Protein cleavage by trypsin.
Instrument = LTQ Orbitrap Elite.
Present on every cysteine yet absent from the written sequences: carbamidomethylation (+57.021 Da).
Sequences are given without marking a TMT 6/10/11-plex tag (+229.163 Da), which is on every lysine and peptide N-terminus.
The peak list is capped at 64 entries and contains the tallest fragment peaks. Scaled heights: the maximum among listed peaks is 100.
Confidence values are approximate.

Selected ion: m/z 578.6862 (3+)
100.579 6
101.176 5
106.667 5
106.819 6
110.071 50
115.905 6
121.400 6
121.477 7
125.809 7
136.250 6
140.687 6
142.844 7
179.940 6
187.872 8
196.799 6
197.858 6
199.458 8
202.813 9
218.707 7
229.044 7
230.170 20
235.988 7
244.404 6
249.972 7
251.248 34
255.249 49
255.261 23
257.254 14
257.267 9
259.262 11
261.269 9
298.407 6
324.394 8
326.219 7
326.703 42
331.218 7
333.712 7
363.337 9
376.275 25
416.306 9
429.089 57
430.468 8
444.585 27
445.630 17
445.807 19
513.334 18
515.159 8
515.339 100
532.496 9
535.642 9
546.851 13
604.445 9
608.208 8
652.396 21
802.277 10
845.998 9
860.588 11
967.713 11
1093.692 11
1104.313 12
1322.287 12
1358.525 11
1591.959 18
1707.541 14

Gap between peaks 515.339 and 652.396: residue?
Difference 137.057, in line with histidine (H) (residue mass 137.059).

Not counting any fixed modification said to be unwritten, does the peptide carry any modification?
Negative.

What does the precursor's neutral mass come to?
With 1.00728 as the proton mass, (m/z − 1.00728) × 3 = 1733.037 Da.

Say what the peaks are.
mz,ion
376.275,y1 +K
513.334,y2 +H
331.218,b1 +T
515.339,b3 +IA
652.396,b4 +H
326.703,b4^2
416.306,a2
110.071,immonium H
230.170,cleaved tag

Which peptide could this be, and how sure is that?
TIAHLQTVQHK (strong, 95%)

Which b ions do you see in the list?
b1, b3 and b4.

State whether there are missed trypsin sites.
None present.